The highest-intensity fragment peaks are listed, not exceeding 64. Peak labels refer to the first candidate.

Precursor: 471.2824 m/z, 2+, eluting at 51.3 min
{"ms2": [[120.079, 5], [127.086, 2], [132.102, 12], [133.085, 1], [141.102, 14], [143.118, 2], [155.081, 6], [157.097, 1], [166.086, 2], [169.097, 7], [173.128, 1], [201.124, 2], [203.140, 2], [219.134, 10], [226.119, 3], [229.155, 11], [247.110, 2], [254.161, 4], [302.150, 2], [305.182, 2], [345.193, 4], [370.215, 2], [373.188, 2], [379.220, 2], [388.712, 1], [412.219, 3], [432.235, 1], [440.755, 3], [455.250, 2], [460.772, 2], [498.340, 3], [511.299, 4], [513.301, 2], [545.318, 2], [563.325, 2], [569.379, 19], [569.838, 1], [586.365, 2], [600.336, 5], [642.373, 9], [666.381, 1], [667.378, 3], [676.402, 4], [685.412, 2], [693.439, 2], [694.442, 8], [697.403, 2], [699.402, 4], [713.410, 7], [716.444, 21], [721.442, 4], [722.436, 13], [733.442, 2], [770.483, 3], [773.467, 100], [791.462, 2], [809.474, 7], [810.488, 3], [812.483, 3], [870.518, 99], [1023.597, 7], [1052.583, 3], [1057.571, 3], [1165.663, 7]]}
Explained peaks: y1 +L at 132.102; y2 +P at 229.155; y4 +RL at 498.340; y5 +A at 569.379; y6 +F at 716.444; y7 +G at 773.467; y8 +P at 870.518; b2 +AP at 169.097; b3 +G at 226.119; b4 +F at 373.188; b7 +ARL at 713.410; a2 at 141.102; a4 at 345.193; a7 at 685.412; PG-CO internal at 127.086; PG internal at 155.081; PGF internal at 302.150; GFAR internal at 432.235; PGFARL internal at 642.373; Imm-F at 120.079
Putative peptide: APGFARLPL
Conf.: very strong
Theoretical neutral mass: 940.5494 Da
Error: +0.9 ppm
Explained intensity: 70%
Bonds covered: 7 of 8
Source protein: Glutamine amidotransferase-like class 1 domain-containing protein 1 (GATD1, Q8NB37)
Location: 159-167
Precursor neutral mass: 940.550 Da
Order not fixed by the main ion series: R6-L7

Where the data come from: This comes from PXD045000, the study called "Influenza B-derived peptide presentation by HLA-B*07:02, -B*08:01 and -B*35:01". The sample analysed here came from Homo sapiens. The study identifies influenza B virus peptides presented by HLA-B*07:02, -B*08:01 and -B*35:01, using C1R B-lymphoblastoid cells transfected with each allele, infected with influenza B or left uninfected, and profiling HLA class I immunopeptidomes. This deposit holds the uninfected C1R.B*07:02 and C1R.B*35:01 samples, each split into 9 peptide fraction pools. Conditions of this sample: strain: C1R.B*07:02; material: B-lymphoblastoid cells; genotype: transfected with HLA-B*07:02; treatment: uninfected; extract: HLA class I peptides immunopurified with W6/32 antibody; fraction: pool 5. Protease: none. Run on Q Exactive.